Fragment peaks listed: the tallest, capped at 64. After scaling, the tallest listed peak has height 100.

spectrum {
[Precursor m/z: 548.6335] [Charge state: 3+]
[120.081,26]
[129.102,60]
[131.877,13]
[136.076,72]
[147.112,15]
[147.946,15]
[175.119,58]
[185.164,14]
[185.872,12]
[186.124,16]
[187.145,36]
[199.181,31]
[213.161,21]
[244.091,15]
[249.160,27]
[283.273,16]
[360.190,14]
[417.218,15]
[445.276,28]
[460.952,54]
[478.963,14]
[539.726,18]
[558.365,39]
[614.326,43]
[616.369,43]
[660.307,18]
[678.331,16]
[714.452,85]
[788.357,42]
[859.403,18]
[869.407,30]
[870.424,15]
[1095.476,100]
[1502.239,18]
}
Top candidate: IGVM[Oxidation]GGEQAAGVLAQVK [0.99]
Molecular formula: C70H122N20O23S | Calculated monoisotopic mass: 1642.8712 Da | Precursor error: +4.5 ppm | Neutral mass: 1642.879 Da | Stretches of unproven order: I1-M4, G5-E7, G11-V12, A14-V16
Annotated peaks: {"129.102": "y1-18", "147.112": "y1", "244.091": "int. GGE", "417.218": "b4", "445.276": "y4", "558.365": "y5", "660.307": "b7", "714.452": "y7", "788.357": "b8", "859.403": "b9"}

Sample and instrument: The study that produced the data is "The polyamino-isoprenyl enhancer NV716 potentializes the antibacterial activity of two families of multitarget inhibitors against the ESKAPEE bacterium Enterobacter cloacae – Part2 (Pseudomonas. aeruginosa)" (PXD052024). The sample was obtained from Pseudomonas aeruginosa BWHPSA046. Experimental condition: strain: PAO1; material: total cell lysate; extract: streptavidin enrichment of desthiobiotin-clicked proteins. Peptides were produced with trypsin as the protease. Instrument used: Q Exactive Plus. Note that fragments of known charge are reported as if singly charged.